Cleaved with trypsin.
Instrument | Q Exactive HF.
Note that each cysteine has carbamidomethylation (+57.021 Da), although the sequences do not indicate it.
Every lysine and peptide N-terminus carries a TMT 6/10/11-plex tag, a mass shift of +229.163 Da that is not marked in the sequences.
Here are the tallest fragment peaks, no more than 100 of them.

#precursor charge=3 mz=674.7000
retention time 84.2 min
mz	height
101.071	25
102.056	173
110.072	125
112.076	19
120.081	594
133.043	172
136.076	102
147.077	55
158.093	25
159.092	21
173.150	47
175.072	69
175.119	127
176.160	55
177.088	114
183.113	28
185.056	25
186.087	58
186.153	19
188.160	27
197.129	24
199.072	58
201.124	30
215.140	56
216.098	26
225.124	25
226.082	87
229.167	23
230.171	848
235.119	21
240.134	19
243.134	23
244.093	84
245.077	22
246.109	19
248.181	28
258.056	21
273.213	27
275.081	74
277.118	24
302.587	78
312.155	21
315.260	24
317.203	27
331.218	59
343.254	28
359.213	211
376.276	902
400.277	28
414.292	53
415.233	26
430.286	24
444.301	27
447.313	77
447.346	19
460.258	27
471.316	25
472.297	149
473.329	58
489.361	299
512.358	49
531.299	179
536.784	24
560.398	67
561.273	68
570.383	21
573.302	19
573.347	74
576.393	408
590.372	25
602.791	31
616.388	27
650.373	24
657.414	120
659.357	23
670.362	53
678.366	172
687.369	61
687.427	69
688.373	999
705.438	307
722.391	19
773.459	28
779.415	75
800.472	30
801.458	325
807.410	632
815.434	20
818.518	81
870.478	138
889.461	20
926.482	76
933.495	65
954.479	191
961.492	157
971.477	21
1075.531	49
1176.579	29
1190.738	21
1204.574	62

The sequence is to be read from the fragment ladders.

With m/z 674.7000 and charge 3+, the precursor has a neutral mass of 2021.078 Da.

y-ion series, C-terminus onward, starting at 19.018 (water plus a proton):
y1 376.276: +357.258 = K(+229.16)
y2 489.361: +113.085 = L/I
y3 576.393: +87.032 = S
y4 705.438: +129.045 = E
y5 818.518: +113.080 = L/I
From the last y ion to the intact peptide (MH+): 1203.57 = a gap that this step does not resolve

From the N-terminus, the b series, with one proton (1.007) as its origin:
b1 359.213: +358.206 = E with the terminal +229.16
b2 472.297: +113.084 = L/I
b3 573.347: +101.050 = T
b4 688.373: +115.026 = D
b5 801.458: +113.085 = L/I
b6 961.492: +160.034 = C(+57.02)
b7 1075.531: +114.039 = N
b8 1204.574: +129.043 = E

The assignment is EITDLCNELESLK, and calculation gives its mass as 2021.076 Da. The ladders do not distinguish L from I.

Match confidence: very strong, 99%
Matched peaks: 688.373 b4 | 376.276 y1 | 230.171 cleaved tag | 576.393 y3 | 801.458 b5 | 705.438 y4 | 489.361 y2 | 359.213 b1 | 102.056 Imm-E | 133.043 Imm-C(cam) | 961.492 b6 | 472.297 b2 | 226.082 internal-NE-H2O | 244.093 internal-NE | 818.518 y5 | 275.081 internal-CN | 573.347 b3 | 687.427 y4-H2O | 933.495 a6 | 1204.574 b8 | 331.218 a1 | 215.140 internal-IT | 670.362 b4-H2O | 1075.531 b7 | 201.124 internal-SL | 1176.579 a8 | 183.113 internal-SL-H2O | 773.459 a5 | 444.301 a2 | 216.098 internal-NE-CO | 225.124 internal-EL-H2O | 197.129 internal-IT-H2O | 243.134 internal-EL | 659.357 y9-NH3(2+)